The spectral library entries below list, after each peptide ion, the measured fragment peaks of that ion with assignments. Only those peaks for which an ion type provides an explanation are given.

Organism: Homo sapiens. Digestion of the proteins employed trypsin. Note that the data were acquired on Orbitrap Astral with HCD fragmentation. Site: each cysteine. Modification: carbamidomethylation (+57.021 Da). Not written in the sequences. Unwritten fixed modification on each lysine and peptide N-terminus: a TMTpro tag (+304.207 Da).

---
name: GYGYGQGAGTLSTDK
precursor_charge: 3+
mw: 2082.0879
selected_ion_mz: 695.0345
productMz: [136.076, 158.092, 186.087, 221.092, 243.107, 314.145, 349.148, 451.320, 525.295, 548.340, 566.346, 582.322, 649.386, 667.395, 717.386, 745.384, 754.428, 802.408, 867.507, 902.468, 930.467, 970.461, 987.494, 1025.578, 1058.526, 1115.538, 1198.582]
abundance: [39, 7, 44, 6, 12, 5, 5, 69, 12, 7, 51, 95, 5, 38, 28, 94, 100, 69, 9, 24, 22, 18, 14, 9, 15, 6, 16]
assignment: ["imm. Y", "internal GQ-CO", "internal GQ", "internal YG", "internal GQG", "internal GQGA", "internal YGQ", "y1", "b2", "y2-H2O", "y2", "b3", "y3-H2O", "y3", "a4", "b4", "y4", "b5", "y5", "a6", "b6", "b7-NH3", "b7", "y7", "b8", "b9", "b10-H2O"]
ID confidence: 99%

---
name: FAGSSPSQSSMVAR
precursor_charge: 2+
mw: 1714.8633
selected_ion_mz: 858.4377
productMz: [158.092, 175.118, 246.156, 305.214, 306.111, 313.152, 424.286, 452.283, 459.244, 523.324, 546.269, 580.345, 667.373, 754.402, 945.440, 962.476, 1049.505, 1066.552, 1136.536, 1193.551, 1247.567, 1264.601]
abundance: [25, 38, 19, 36, 17, 24, 58, 38, 10, 27, 11, 37, 44, 100, 13, 86, 17, 11, 30, 25, 10, 15]
assignment: ["y1-NH3", "y1", "y2", "cleaved tag", "internal SSM", "internal PSQ", "a1", "b1", "y4-NH3", "b2", "y5-NH3", "b3", "b4", "b5", "y9-NH3", "y9", "y10", "b8", "y11", "y12", "y13-NH3", "y13"]
ID confidence: 99%

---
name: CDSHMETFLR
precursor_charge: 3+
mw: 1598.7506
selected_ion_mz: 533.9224
productMz: [110.071, 112.087, 120.080, 158.092, 175.118, 197.103, 225.098, 269.105, 271.175, 288.201, 305.215, 378.166, 393.677, 402.683, 435.269, 465.243, 467.232, 519.293, 536.315, 580.270, 639.307, 649.294, 665.358, 667.303, 778.389, 796.399, 933.451, 1020.492, 1135.512]
abundance: [100, 7, 8, 12, 79, 6, 17, 5, 14, 6, 20, 3, 11, 9, 5, 10, 7, 4, 15, 38, 5, 12, 44, 44, 3, 69, 9, 6, 8]
assignment: ["imm. H", "imm. R-NH3", "imm. F", "y1-NH3", "y1", "internal SH-CO", "internal SH", "internal HM", "y2-NH3", "y2", "cleaved tag", "internal ETF", "b4-H2O^2", "b4^2", "y3", "b1", "y7^2", "y4-NH3", "y4", "b2", "a3", "b3-H2O", "y5", "b3", "y6-H2O", "y6", "y7", "y8", "y9"]
ID confidence: 99%

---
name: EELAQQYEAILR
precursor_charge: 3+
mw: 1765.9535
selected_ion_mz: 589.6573
productMz: [112.087, 136.075, 157.109, 157.133, 175.118, 183.076, 185.128, 200.102, 201.086, 257.123, 271.176, 288.202, 292.130, 293.113, 305.214, 314.170, 364.150, 401.286, 403.161, 421.169, 434.255, 437.741, 472.323, 492.209, 501.769, 535.301, 563.300, 583.356, 601.365, 648.390, 658.377, 676.381, 719.423, 746.411, 747.418, 764.428, 847.487, 874.478, 875.477, 892.485, 986.500, 1003.531, 1020.551, 1021.552]
abundance: [5, 26, 3, 6, 34, 4, 5, 13, 8, 4, 10, 15, 3, 9, 3, 6, 12, 6, 3, 4, 22, 4, 34, 5, 6, 14, 100, 3, 39, 17, 5, 80, 6, 3, 64, 57, 4, 11, 33, 31, 12, 15, 8, 9]
assignment: ["imm. R-NH3", "imm. Y", "y1-H2O", "internal LA-CO", "y1", "internal EA-H2O", "internal LA", "internal AQ", "internal EA", "internal QQ", "y2-NH3", "y2", "internal QY", "internal YE", "cleaved tag", "internal ELA", "internal YEA", "y3", "internal QYE-H2O", "internal QYE", "b1", "y7-H2O^2", "y4", "internal QYEA", "y8-H2O^2", "a2", "b2", "y5-H2O", "y5", "a3", "b3-H2O", "b3", "a4", "y6-H2O", "b4", "y6", "a5", "y7-H2O", "b5", "y7", "b6-NH3", "b6", "y8", "y8+i"]
ID confidence: 99%

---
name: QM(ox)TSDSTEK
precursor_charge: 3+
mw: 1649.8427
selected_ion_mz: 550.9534
productMz: [281.678, 305.214, 405.278, 433.272, 451.318, 516.308, 527.765, 562.355, 580.308, 580.363, 617.356, 681.403, 768.384, 768.438, 819.416, 883.426]
abundance: [13, 23, 10, 78, 100, 10, 4, 13, 19, 60, 5, 41, 7, 7, 11, 21]
assignment: ["y2-H2O^2", "cleaved tag", "a1", "b1", "y1", "b2-CH4SO", "y7-NH3^2", "y2-H2O", "b2", "y2", "b3-CH4SO", "y3", "b4", "y4", "b5-CH4SO", "b5"]
ID confidence: 99%